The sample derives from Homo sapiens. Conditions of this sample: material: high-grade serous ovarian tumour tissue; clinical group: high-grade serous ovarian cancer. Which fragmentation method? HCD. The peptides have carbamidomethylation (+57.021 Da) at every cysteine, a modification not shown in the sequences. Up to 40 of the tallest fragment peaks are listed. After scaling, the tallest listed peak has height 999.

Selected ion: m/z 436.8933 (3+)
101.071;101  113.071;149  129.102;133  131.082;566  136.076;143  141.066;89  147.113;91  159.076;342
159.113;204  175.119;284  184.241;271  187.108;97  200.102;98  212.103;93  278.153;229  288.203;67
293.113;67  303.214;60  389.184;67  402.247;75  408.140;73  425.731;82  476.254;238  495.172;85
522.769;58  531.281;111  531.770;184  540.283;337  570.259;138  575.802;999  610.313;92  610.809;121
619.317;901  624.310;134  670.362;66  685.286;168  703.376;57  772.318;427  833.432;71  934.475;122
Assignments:
- 101.071: imm(Q)
- 131.082: a2
- 136.076: imm(Y)
- 141.066: b2-H2O
- 159.076: b2
- 175.119: y1
- 200.102: AQ internal
- 212.103: b3-H2O
- 288.203: y2
- 402.247: y3
- 425.731: y6(2+)
- 476.254: y7(2+)
- 531.770: y8-NH3(2+)
- 540.283: y8(2+)
- 575.802: y9(2+)
- 610.313: y10-H2O(2+)
- 610.809: y10-NH3(2+)
- 619.317: y10(2+)
- 670.362: y5-NH3
- 833.432: y6-NH3
- 934.475: y7-NH3
Best candidate: ASAQTYRENLR
Confidence in the match: confident, 99%
Calculated mass: 1307.6582 Da
Intensity explained: 66%
Observed mass: 1307.658 Da